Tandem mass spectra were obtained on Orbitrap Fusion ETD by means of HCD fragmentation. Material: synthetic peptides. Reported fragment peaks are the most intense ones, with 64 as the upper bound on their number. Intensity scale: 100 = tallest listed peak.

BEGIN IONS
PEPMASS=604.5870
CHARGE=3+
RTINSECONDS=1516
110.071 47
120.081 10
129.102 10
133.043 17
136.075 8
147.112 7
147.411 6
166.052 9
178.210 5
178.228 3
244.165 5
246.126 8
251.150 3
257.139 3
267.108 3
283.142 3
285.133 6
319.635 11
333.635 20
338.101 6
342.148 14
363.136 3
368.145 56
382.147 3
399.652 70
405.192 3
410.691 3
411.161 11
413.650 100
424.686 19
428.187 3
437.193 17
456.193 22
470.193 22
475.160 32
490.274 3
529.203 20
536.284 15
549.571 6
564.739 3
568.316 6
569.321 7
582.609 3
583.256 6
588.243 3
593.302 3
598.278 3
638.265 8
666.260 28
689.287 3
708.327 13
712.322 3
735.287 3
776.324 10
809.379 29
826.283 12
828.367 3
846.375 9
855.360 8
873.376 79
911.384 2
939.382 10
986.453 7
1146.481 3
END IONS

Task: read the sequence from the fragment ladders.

The precursor has m/z 604.5870 and charge 3+, which gives a neutral mass of 1810.739 Da.

We read the y series from the C-terminus, starting from water plus a proton (19.018):
y1 166.052: +147.034 = M(+15.99)
y3 338.101: +172.049 = maybe D + G; order not shown
y4 475.160: +137.059 = H
y5 588.243: +113.083 = L/I
y6 689.287: +101.044 = T
y7 776.324: +87.037 = S
y8 873.376: +97.052 = P
y9 986.453: +113.077 = L/I
y10 1146.481: +160.028 = C(+57.02)
Remainder from the last y ion to MH+: 665.27 = an unresolved gap

Take a proton (1.007) as the start and read the b series from the N-terminus:
b2 285.133: +284.126 = maybe F + H; order not shown
b4 529.203: +244.070 = maybe D + E, or M(+15.99) + P; order not shown
b5 666.260: +137.057 = H
b6 826.283: +160.023 = C(+57.02)
b7 939.382: +113.099 = L/I

Partial sequence: [284.126 Da][244.070 Da]HC(cam)LPSTLH[172.049 Da]M(ox). Any L could be I.

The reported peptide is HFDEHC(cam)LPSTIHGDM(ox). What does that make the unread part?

Gap 284.126 -> HF (284.127)
Gap 244.070 -> DE (244.070)
Gap 172.049 -> GD (172.048)
The whole peptide comes to 1810.740 Da, against 1810.739 measured.

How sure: very high
Labelled peaks:
ion	m/z
y1	166.052
y3	338.101
y4	475.160
y5	588.243
y6	689.287
y7	776.324
y8	873.376
y8++	437.193
y9	986.453
y10	1146.481
b2	285.133
b4	529.203
b5	666.260
b5++	333.635
b6	826.283
b6++	413.650
b7	939.382
b7++	470.193
y4-CH4SO	411.161
y7-CH4SO	712.322
y8-CH4SO	809.379
y8-H2O	855.360
y8-CH4SO++	405.192
y8-H2O++	428.187
y10-H2O++	564.739
b3-H2O	382.147
a2	257.139
a5	638.265
a7	911.384
parent-CH4SO+++	583.256
int. IH	251.150
int. EH	267.108
int. PSTIH	536.284
int. PSTIHG	593.302
imm(H)	110.071
imm(F)	120.081
imm(C(cam))	133.043